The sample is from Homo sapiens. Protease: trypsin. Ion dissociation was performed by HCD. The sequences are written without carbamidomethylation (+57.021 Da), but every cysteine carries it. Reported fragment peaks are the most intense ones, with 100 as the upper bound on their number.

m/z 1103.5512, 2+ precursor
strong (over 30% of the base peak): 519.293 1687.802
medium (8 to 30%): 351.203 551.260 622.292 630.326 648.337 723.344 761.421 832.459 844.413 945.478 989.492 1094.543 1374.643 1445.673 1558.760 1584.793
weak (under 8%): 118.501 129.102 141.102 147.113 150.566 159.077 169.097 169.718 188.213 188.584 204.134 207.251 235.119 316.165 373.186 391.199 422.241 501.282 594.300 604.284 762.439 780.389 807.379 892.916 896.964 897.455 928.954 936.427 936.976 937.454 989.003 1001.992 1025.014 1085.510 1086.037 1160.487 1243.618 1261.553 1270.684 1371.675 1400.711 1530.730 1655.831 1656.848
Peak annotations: y1 +K = 147.113, y2 +G = 204.134, y3 +F = 351.203, y4 +A = 422.241, y5 +P = 519.293, y6 +E = 648.337, y7 +L = 761.421, y8 +A = 832.459, y12 = 1270.684, y15 +GQE = 1584.793, y16 +A = 1655.831, y17++ +H = 896.964, y18++ +P = 945.478, y19++ +S = 989.003, b2 +SA = 159.077, b6 = 551.260, b7 +A = 622.292, b9 +GQ = 807.379, b10 +E = 936.427, b12 +SH = 1160.487, b13 +T = 1261.553, b14 +L = 1374.643, b15 +A = 1445.673, b15++ = 723.344, b16 +L = 1558.760, b17 +E = 1687.802, b17++ = 844.413, b18++ +P = 892.916, b20++ +AF = 1001.992, y1-H2O = 129.102, y6-H2O = 630.326, y18-NH3++ = 936.976, b7-H2O = 604.284, a7 = 594.300, p-H2O++ = 1094.543, int PA-CO = 141.102, int PA = 169.097, int PH = 235.119, int PAF = 316.165, int PAFG = 373.186, y16 isotope = 1656.848
Possible peptides:
  SAASPHAGQESHTLALEPAFGK (99%)
From protein: T-complex protein 10A homolog 1 (TCP10L, Q8TDR4)
Protein positions: 107-128
Organism: Homo sapiens
Neutral mass: 2205.088 Da